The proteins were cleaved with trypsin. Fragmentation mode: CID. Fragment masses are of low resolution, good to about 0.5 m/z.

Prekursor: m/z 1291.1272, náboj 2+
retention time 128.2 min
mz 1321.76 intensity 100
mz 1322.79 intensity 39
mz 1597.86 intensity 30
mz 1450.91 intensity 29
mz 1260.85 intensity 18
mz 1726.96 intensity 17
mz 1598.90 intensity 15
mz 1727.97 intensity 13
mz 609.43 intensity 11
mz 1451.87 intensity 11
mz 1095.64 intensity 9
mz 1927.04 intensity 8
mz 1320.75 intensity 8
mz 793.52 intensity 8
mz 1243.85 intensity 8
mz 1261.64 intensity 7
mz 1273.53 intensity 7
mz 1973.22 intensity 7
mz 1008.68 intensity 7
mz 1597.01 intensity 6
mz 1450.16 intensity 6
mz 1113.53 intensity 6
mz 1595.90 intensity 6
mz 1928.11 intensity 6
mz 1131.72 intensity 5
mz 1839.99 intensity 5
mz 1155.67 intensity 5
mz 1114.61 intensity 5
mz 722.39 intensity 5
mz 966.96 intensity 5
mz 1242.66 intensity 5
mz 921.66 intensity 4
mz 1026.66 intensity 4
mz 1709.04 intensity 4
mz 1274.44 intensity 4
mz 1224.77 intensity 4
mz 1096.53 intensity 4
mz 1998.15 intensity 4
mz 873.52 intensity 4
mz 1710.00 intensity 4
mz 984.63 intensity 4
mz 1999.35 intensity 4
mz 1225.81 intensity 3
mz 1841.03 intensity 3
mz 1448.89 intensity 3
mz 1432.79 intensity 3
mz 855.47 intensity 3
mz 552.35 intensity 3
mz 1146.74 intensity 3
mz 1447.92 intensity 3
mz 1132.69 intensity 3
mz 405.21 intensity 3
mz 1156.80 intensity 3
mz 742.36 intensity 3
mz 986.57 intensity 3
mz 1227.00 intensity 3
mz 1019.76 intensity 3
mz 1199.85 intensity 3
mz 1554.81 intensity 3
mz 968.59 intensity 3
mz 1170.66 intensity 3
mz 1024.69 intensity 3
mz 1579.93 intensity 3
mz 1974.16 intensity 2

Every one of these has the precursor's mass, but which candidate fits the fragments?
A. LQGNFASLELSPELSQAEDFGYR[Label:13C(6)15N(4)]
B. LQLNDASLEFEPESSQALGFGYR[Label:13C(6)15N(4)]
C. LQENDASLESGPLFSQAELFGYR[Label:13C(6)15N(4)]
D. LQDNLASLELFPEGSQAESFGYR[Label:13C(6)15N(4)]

B, i.e. LQLNDASLEFEPESSQALGFGYR[Label:13C(6)15N(4)].

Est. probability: 99%
Marked peaks:
ion	m/z
y12	1321.76
y12 isotope	1322.79
y14	1597.86
y13	1450.91
b11	1260.85
y15	1726.96
y14 isotope	1598.90
y15 isotope	1727.97
y5	609.43
y13 isotope	1451.87
y10	1095.64
y17	1927.04
y7	793.52
b11-NH3	1243.85
b18	1973.22
y9	1008.68
y17 isotope	1928.11
b10	1131.72
y16	1839.99
y6	722.39
b11-H2O	1242.66
y8	921.66
y15-H2O	1709.04
y11	1224.77
y10 isotope	1096.53
y18	1998.15
b9	984.63
y11 isotope	1225.81
y16 isotope	1841.03
y13-H2O	1432.79
y4	552.35
b10 isotope	1132.69
y3	405.21
y21++	1170.66
y14-H2O	1579.93
b18 isotope	1974.16